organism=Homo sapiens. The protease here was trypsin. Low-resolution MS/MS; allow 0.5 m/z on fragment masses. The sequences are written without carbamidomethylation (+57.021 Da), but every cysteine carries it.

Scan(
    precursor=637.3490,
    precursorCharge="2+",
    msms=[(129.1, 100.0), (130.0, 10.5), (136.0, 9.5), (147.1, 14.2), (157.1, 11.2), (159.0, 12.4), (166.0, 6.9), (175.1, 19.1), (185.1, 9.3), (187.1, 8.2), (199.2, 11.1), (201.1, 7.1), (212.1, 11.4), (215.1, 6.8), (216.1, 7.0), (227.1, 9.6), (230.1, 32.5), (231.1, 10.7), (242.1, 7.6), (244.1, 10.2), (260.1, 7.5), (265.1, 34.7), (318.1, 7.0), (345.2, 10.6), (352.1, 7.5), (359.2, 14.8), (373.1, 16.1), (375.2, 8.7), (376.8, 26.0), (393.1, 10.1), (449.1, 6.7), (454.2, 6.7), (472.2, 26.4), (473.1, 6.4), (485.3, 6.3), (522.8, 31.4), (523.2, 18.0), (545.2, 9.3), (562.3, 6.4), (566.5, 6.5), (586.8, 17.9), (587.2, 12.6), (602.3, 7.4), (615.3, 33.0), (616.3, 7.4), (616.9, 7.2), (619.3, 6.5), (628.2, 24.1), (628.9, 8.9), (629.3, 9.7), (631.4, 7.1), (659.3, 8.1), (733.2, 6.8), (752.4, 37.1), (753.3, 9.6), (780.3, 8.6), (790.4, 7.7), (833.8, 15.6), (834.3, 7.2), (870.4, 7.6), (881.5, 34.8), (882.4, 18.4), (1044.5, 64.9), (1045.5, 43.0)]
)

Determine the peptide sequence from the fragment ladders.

With a charge of 2+, the precursor at m/z 637.3490 amounts to 1272.683 Da as a neutral molecule.

The y-ion series, read from the C-terminus, with a start of 19.018 (water plus a proton):
y1 175.1: +156.1 = R
y3 359.2: +184.1 = a gap consistent with A + L/I, or P + S
y4 472.2: +113.0 = L/I
y(n) 615.3: +143.1 = an unread stretch
y(n) 752.4: +137.1 = H
y(n) 881.5: +129.1 = E
y(n) 1044.5: +163.0 = Y
Subtracting the last y ion from MH+: 229.2 = a gap consistent with D + N, or K/Q + T

Beginning at a proton (1.007), read the b ions from the N-terminus:
b2 230.1: +229.1 = a gap consistent with D + N, or K/Q + T
b3 393.1: +163.0 = Y
b5 659.3: +266.2 = a gap consistent with E + H

Sequence with mass gaps: {229.1}YEH{143.1}L{184.1}R. Read L as L or I.

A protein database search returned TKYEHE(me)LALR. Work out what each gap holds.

229.1: TK, 229.143 by calculation
143.1: E(me), 143.058 by calculation
184.1: AL, 184.121 by calculation
The peptide's calculated mass is 1272.683 Da.

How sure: fairly confident
Marked peaks:
175.1  y1
359.2  y3
472.2  y4
615.3  y5
752.4  y6
376.8  y6^2+
881.5  y7
1044.5  y8
522.8  y8^2+
586.8  y9^2+
230.1  b2
393.1  b3
659.3  b5
157.1  y1-H2O
212.1  b2-H2O
375.2  b3-H2O
631.4  a5
628.2  precursor-H2O^2+
136.0  Y immonium
473.1  y4 isotope
616.3  y5 isotope
753.3  y6 isotope
882.4  y7 isotope
1045.5  y8 isotope